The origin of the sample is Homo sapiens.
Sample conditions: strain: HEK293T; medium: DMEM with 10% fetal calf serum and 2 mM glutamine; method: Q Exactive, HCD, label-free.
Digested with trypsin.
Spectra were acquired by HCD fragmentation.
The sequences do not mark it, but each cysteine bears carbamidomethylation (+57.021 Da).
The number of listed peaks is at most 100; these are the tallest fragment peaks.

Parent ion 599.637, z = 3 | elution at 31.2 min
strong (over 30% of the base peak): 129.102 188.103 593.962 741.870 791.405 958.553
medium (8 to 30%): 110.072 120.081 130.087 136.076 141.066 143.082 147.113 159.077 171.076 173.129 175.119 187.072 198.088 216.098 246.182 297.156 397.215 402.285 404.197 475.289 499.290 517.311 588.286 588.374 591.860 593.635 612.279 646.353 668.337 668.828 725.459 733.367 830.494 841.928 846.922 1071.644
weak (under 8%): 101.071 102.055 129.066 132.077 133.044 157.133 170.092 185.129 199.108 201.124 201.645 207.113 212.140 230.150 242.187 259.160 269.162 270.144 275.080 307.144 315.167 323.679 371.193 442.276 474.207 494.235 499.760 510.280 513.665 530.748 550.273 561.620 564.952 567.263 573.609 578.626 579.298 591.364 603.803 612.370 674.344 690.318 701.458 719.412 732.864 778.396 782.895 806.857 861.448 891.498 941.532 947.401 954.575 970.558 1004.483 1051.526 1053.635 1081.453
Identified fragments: 101.07 is Q immonium, 102.06 is E immonium, 120.08 is F immonium, 173.13 is int TV-CO, 175.12 is y1, 188.10 is a2, 198.09 is b2-H2O, 201.12 is int TV, 201.65 is y3^2, 216.10 is b2, 259.16 is y4^2, 297.16 is b3-H2O, 315.17 is b3, 323.68 is y5^2, 397.22 is y6^2, 402.29 is y3, 494.24 is b8-NH3^2, 517.31 is y4, 561.62 is y13^3, 593.64 is precursor-H2O^3, 593.96 is precursor-NH3^3, 646.35 is y5, 668.34 is y10^2, 732.86 is y11-H2O^2, 733.37 is y11-NH3^2, 741.87 is y11^2, 782.90 is y12-NH3^2, 791.41 is y12^2, 841.93 is y13^2, 1004.48 is b8
Hits: {"NTVFRQEEFEDVKR": "very strong, 99%"}
Modified residues: none; From protein: Mitogen-activated protein kinase kinase kinase 21 (MAP3K21, Q5TCX8); Location: 571-584; Organism: Homo sapiens; Observed mass: 1795.889 Da